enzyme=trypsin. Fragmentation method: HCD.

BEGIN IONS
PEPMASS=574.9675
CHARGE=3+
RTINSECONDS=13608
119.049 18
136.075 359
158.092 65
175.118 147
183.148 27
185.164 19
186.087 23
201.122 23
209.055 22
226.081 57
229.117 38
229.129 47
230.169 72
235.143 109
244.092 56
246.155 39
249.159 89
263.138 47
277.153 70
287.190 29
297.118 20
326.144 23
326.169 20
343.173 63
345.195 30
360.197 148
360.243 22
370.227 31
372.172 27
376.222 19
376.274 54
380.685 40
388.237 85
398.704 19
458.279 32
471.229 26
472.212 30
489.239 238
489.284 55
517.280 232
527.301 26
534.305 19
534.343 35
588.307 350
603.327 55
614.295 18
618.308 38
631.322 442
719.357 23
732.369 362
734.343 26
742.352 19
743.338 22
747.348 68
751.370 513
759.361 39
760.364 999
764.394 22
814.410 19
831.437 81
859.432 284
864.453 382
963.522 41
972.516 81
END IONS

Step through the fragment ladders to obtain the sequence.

The precursor ion at m/z 574.9675 carries charge 3+, so its neutral mass is 1721.881 Da.

y-ion ladder, read starting at the C-terminus, from H2O plus a proton (19.018):
y1 175.118: +156.100 = R
y2 246.155: +71.037 = A
y3 360.197: +114.042 = N
y4 489.239: +129.042 = E
y5 588.307: +99.068 = V
y6 751.370: +163.063 = Y
y7 864.453: +113.083 = L/I
y8 963.522: +99.069 = V
From the final y ion to the whole peptide (MH+): 759.37 = a stretch that the mass alone does not identify

Take a proton (1.007) as the start and read the b series from the N-terminus:
b1 287.190: +286.183 = G with the terminal +229.16
b2 388.237: +101.047 = T
b3 517.280: +129.043 = E
b4 631.322: +114.042 = N
b5 760.364: +129.042 = E
b6 859.432: +99.068 = V
b7 972.516: +113.084 = L/I

Peptide matched to the spectrum: [TMT6plex]-GTENEVLYVENAR, computed mass 1721.879 Da. Note that the steps do not separate L from I.

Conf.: 99%
Peak labels:
175.118 → y1
246.155 → y2
360.197 → y3
489.239 → y4
588.307 → y5
751.370 → y6
864.453 → y7
963.522 → y8
287.190 → b1
388.237 → b2
517.280 → b3
631.322 → b4
760.364 → b5
859.432 → b6
972.516 → b7
158.092 → y1-NH3
229.129 → y2-NH3
343.173 → y3-NH3
471.229 → y4-H2O
472.212 → y4-NH3
734.343 → y6-NH3
370.227 → b2-H2O
614.295 → b4-NH3
742.352 → b5-H2O
743.338 → b5-NH3
360.243 → a2
489.284 → a3
603.327 → a4
732.369 → a5
831.437 → a6
186.087 → internal NA
201.122 → internal EV-CO
226.081 → internal EN-H2O
229.117 → internal EV
235.143 → internal YV-CO
244.092 → internal EN
249.159 → internal LY-CO
263.138 → internal YV
277.153 → internal LY
376.222 → internal VLY
136.075 → imm. Y
230.169 → tag ion